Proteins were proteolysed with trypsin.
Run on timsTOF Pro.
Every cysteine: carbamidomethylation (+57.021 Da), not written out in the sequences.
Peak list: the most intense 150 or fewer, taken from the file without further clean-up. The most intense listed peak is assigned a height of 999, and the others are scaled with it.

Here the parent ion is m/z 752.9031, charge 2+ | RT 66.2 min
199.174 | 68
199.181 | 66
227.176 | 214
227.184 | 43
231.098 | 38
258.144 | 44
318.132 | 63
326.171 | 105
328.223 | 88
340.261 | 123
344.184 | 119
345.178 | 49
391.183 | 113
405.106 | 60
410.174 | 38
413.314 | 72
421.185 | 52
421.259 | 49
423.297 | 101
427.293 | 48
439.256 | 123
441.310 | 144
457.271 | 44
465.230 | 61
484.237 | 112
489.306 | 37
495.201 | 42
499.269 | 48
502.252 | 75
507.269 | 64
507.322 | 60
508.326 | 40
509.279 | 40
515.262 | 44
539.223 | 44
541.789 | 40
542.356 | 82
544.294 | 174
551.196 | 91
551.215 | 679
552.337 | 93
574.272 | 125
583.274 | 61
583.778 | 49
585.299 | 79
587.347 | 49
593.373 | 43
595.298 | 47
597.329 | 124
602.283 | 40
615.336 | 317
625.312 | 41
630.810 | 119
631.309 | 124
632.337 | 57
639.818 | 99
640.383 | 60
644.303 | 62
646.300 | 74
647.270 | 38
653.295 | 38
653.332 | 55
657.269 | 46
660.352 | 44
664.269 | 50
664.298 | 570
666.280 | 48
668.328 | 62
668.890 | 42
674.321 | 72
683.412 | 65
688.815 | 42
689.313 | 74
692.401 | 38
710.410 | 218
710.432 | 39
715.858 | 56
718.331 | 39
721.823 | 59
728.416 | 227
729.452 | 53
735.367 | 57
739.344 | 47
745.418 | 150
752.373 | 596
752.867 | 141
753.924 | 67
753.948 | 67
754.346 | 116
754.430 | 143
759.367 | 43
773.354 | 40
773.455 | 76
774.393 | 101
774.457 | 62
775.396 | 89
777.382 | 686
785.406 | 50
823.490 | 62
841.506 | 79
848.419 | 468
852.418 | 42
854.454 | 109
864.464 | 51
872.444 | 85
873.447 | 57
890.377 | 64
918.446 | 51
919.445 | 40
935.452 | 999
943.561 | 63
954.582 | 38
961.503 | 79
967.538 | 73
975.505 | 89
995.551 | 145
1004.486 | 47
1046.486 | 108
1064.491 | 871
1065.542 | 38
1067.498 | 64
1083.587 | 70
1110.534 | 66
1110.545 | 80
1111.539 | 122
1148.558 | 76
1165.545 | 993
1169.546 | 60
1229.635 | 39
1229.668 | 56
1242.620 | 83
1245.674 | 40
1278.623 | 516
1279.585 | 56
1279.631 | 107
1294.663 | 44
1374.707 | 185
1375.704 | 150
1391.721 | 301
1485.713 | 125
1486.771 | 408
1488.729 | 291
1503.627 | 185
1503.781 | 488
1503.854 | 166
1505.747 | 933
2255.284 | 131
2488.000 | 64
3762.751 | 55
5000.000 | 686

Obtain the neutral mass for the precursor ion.
The m/z less the proton mass (1.00728), all multiplied by 2, is 1503.792 Da.

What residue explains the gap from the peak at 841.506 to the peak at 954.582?
The spacing comes out at 113.076. That corresponds to leucine or isoleucine (L/I), residue mass 113.084.

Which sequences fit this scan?
LLLTESALLCDEK 99%

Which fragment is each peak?
199.181: a2; 227.176: b2; 231.098: int(TE); 258.144: y2-H2O; 318.132: int(TES); 326.171: int(LTE-H2O); 328.223: int(LLT); 340.261: b3; 344.184: int(LTE); 391.183: y3; 405.106: int(CDE); 413.314: a4; 423.297: b4-H2O; 441.310: b4; 551.215: y4; 552.337: b5-H2O; 574.272: y10-H2O++; 583.274: y10++; 583.778: y10++ isotope; 630.810: y11-H2O++; 631.309: y11-NH3++; 639.818: y11++; 647.270: y5-NH3; 664.298: y5; 710.410: b7-H2O; 728.416: b7; 759.367: y6-H2O; 777.382: y6; 823.490: b8-H2O; 841.506: b8; 848.419: y7; 935.452: y8; 954.582: b9; 1046.486: y9-H2O; 1064.491: y9; 1165.545: y10; 1229.635: b11; 1278.623: y11; 1279.631: y11 isotope; 1391.721: y12

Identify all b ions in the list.
b2, b3, b4, b7, b8, b9 and b11.

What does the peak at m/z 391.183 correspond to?
The ion y3 accounts for m/z 391.183: the last 3 residues (DEK), charge 1+.

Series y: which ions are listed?
y3, y4, y5, y6, y7, y8, y9, y10, y11 and y12.